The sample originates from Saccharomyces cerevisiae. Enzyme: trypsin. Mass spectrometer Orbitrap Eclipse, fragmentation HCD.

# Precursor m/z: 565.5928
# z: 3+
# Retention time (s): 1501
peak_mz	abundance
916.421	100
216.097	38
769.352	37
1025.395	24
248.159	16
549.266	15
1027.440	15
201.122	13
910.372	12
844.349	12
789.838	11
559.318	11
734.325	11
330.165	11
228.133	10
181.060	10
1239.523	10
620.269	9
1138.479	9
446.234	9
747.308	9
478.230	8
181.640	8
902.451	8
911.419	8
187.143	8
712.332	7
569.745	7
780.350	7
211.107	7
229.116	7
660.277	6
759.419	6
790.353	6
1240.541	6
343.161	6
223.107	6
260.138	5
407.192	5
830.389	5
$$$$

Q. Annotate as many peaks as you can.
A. y_2 +TK at 248.159, y_5 +HC(+57.02)D at 660.277, y_6 +S at 747.308, y_7 +Y at 910.372, y_8 +D at 1025.395, y_9 +I at 1138.479, y_9++ at 569.745, y_10 +T at 1239.523, y_10++ at 620.269, y_12++ +DL at 734.325, b_2 +VQ at 228.133, b_3 +D at 343.161, y_13-NH3++ at 789.838, b_2-NH3 at 211.107, int DLT at 330.165

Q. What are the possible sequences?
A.
#1 VQDLTIDYSHC(+57.02)DTK (almost certain)
Another precursor seems to contribute: SQFGYAAMEK, 2+, precursor 566.26. Ions: b_2 at 216.097, y_3 at 407.192, y_4 at 478.230, y_5 at 549.266, y_6 at 712.332, y_7 at 769.352, y_8 at 916.421